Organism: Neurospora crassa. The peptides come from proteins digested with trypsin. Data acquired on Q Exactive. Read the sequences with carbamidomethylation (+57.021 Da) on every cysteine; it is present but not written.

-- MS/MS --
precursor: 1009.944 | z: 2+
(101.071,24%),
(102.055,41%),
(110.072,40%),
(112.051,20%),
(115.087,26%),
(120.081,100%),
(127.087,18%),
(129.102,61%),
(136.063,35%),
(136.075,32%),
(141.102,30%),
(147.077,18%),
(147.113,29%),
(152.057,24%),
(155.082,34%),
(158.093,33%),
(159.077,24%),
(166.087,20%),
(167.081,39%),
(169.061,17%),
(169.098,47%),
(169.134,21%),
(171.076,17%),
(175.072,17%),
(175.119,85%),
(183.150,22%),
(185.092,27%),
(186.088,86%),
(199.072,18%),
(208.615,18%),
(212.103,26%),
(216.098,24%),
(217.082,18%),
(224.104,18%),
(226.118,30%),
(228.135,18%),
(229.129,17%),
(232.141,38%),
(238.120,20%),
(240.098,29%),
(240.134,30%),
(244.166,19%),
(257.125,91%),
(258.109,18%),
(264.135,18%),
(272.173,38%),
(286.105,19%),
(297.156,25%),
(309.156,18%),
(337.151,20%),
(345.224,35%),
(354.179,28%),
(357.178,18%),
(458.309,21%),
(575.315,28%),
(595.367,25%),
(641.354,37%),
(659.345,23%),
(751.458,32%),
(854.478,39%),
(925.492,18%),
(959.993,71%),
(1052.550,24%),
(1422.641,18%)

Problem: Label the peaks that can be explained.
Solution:
m/z 257.13: b3
m/z 186.09: b2
m/z 175.12: y1
m/z 102.06: E immonium
m/z 110.07: H immonium
m/z 232.14: y2
m/z 345.22: y3
m/z 158.09: a2
m/z 751.46: y7
m/z 240.10: b3-NH3
m/z 595.37: y5
m/z 1052.55: y10
m/z 458.31: y4
m/z 229.13: a3
m/z 169.06: b2-NH3

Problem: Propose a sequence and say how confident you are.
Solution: NAAIEGDT[Phospho]DGEDGVHILGR
Chance of being right: 0.99
Other candidates: -

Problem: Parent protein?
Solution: Inositol polyphosphate-related phosphatase domain-containing protein (NCU01047, Q1K8B9), residues 91 to 109.

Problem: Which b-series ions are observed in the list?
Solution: b2 and b3.